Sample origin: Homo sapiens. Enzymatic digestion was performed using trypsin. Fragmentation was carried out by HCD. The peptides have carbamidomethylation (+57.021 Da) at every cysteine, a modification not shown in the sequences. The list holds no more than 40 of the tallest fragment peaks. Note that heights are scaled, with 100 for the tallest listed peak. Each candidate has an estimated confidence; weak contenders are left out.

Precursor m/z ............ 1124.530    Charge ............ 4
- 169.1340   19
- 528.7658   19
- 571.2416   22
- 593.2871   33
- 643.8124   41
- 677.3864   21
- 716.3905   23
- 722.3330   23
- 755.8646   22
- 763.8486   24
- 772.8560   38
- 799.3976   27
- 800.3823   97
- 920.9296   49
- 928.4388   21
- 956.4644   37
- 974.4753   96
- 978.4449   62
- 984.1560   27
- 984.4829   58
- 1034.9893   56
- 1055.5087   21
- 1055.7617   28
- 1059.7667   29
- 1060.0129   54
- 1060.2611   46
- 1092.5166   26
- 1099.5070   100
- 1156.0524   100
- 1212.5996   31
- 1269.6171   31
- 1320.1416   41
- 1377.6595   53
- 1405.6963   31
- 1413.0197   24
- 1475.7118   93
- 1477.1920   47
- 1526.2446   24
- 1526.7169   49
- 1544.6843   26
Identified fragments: y5 at 677.39 | y12^2 at 755.86 | y15^2 +TND at 920.93 | y16^2 +D at 978.44 | y17^2 +L at 1034.99 | y18^2 +E at 1099.51 | y19^2 +I at 1156.05 | y20^2 +L at 1212.60 | y21^2 +N at 1269.62 | y22^2 +T at 1320.14 | y23^2 +D at 1377.66 | y25^2 +PV at 1475.71 | y25^3 at 984.16 | y26^2 +T at 1526.24 | y36^4 at 1059.77 | b8 at 974.48 | b12^2 at 722.33 | b13 +T at 1544.68 | b13^2 at 772.86 | b16^2 +PVD at 928.44 | b19^2 +TNL at 1092.52 | b8-18 at 956.46 | b13-18 at 1526.72 | b13-18^2 at 763.85 | internal PENET at 571.24 | internal PPHREV at 716.39 | y25^3 13C at 984.48 | y36^4 13C at 1060.01 | y36^4 13C2 at 1060.26
What it could be:
  EEPPHREVPENETPVDTNLIELDTNDDDIVFEDFARQR at M+1 (0.90)
Mods: none
Calculated monoisotopic mass: 4493.0895 Da
Intensity explained: 77%
Bond coverage: 15 of 37